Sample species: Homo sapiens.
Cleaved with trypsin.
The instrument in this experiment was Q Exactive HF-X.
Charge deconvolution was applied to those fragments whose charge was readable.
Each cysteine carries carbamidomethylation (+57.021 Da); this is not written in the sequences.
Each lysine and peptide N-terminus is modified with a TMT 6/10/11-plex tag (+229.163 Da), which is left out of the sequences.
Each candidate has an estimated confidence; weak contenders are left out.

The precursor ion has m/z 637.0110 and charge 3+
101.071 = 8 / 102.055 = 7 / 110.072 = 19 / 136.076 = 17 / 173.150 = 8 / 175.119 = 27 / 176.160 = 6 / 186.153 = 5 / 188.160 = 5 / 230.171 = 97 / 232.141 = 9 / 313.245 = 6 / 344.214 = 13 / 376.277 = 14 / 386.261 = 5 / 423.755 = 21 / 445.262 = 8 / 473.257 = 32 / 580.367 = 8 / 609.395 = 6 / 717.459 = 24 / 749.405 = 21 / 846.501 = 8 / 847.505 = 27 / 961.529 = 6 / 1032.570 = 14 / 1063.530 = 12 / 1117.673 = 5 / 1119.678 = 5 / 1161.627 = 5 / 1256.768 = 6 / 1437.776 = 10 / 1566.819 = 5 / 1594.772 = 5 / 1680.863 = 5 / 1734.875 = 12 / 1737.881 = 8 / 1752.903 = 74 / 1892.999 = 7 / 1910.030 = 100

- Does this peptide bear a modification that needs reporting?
  Nope.

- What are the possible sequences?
  NEYLQADEANKR (confidence 99%)

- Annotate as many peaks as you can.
  - 101.071: imm Q
- 102.055: imm E
- 136.076: imm Y
- 175.119: y1
- 230.171: tag ion
- 344.214: b1
- 423.755: y5 2+
- 445.262: a2
- 473.257: b2
- 717.459: y4
- 749.405: b4
- 846.501: y5
- 961.529: y6
- 1032.570: y7
- 1063.530: b7

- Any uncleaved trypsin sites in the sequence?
  Total missed: 1 (after K11).

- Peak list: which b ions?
  b1, b2, b4 and b7.

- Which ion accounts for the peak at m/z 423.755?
  The peak at m/z 423.755 belongs to y5 2+, i.e. the last 5 residues (EANKR), charge 2+.